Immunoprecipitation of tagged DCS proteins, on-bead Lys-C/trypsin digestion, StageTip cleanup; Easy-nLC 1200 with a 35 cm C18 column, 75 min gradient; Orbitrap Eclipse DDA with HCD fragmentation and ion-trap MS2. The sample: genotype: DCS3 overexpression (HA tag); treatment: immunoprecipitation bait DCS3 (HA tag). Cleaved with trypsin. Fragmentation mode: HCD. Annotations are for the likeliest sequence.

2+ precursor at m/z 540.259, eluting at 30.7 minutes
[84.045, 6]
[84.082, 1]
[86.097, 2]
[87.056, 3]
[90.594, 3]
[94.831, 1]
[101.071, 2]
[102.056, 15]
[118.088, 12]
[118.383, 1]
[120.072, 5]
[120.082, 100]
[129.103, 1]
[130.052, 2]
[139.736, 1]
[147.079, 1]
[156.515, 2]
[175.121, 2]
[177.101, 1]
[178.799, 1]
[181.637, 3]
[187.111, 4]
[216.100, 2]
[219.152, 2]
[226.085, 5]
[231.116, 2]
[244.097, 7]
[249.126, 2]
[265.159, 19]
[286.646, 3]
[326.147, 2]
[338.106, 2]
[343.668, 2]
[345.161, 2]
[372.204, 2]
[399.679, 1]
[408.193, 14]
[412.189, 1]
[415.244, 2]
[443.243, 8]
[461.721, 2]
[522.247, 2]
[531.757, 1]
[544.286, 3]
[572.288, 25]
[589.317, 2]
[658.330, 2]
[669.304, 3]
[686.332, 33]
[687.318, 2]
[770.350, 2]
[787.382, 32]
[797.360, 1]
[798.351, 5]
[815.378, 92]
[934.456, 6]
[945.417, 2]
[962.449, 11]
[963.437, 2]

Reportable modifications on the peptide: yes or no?
None.

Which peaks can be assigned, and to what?
mz,ion
118.088,y1
265.159,y2
372.204,b3
443.243,b4
572.288,b5
286.646,b5²⁺
686.332,b6
343.668,b6²⁺
815.378,b7
408.193,b7²⁺
962.449,b8
669.304,b6-NH3
797.360,b7-H2O
798.351,b7-NH3
399.679,b7-NH3²⁺
945.417,b8-NH3
415.244,a4
787.382,a7
934.456,a8
531.757,precursor-NH3²⁺
216.100,internal TN
226.085,internal EN-H2O
244.097,internal EN
84.045,Imm-E-H2O
87.056,Imm-N
102.056,Imm-E
120.082,Imm-F

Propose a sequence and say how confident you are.
RTNAENEFV
Confidence in the match: confident

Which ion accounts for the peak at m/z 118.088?
That peak, m/z 118.088, is y1: the last residue (V), charge 1+.

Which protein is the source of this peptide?
Keratin, type II cytoskeletal 1 (KRT1, P04264, Homo sapiens), residues 277 to 285.